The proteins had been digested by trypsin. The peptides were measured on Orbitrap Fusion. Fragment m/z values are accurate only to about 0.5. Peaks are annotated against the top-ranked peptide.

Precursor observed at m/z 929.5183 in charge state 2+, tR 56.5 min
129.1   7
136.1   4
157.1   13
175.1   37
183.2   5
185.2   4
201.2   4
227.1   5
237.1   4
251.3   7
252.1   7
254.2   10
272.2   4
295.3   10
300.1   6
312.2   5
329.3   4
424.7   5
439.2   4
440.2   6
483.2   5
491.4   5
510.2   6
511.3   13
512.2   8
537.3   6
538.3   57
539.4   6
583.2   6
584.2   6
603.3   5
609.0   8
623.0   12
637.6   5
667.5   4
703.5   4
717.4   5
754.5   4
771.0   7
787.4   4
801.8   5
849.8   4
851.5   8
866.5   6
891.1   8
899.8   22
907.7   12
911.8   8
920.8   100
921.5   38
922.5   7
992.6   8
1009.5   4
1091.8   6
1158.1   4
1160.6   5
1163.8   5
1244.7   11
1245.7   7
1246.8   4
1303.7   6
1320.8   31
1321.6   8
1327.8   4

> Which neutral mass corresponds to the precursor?
The value is 1857.022 Da, the product of (m/z − 1.00728) and 2.

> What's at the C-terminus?
Arginine, i.e. R.

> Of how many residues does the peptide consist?
The peptide has 17 residues.

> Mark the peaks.
129.1: a1, 157.1: y1-H2O, 175.1: y1, 237.1: b2-NH3, 254.2: b2, 295.3: y2-NH3, 312.2: y2, 538.3: y4, 539.4: y4 13C, 667.5: a7, 851.5: y16 2+, 866.5: y7, 920.8: precursor-H2O 2+, 992.6: b10, 1163.8: y10, 1303.7: b13-NH3, 1320.8: b13, 1321.6: b13 13C

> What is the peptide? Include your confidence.
RPGGLTLPAENVDLLHR
Probability correct: 99%
Also possible: none found

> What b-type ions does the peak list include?
b2, b10 and b13.

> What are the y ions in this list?
y1, y2, y4, y7, y10 and y16.